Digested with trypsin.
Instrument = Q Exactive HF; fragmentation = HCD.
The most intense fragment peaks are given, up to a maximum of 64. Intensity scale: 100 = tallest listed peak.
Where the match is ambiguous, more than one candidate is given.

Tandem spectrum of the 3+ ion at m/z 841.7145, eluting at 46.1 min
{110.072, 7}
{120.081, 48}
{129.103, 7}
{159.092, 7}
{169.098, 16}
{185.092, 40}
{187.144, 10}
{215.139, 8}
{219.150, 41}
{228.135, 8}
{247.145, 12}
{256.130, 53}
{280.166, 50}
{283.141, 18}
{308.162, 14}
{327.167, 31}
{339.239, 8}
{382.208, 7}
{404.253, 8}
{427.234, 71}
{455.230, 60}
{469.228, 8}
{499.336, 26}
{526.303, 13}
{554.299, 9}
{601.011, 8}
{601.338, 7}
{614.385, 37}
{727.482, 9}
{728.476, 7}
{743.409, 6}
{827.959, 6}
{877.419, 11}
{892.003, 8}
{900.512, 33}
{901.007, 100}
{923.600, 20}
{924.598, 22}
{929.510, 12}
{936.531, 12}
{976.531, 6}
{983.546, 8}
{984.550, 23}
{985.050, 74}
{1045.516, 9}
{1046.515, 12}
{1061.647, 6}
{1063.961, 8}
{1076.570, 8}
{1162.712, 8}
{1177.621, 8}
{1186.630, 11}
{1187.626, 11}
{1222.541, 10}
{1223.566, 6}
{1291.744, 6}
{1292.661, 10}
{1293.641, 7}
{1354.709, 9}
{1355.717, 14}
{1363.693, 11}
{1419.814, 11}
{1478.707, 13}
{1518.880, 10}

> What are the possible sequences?
  [+42.0106]-AAAAAGDSDSWDADTFSVEDPVRK | 0.99

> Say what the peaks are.
y4 (499.34), y6 (743.41), y8 (929.51), y9 (1076.57), y10 (1177.62), y11 (1292.66), y12 (1363.69), y13 (1478.71), b2 (185.09), b3 (256.13), b4 (327.17), b6 (455.23), y1-H2O (129.10), a3 (228.14), a6 (427.23), imm(F) (120.08), imm(W) (159.09)

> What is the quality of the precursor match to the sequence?
The m/z should be 841.7139 in theory, so the error is +0.8 ppm.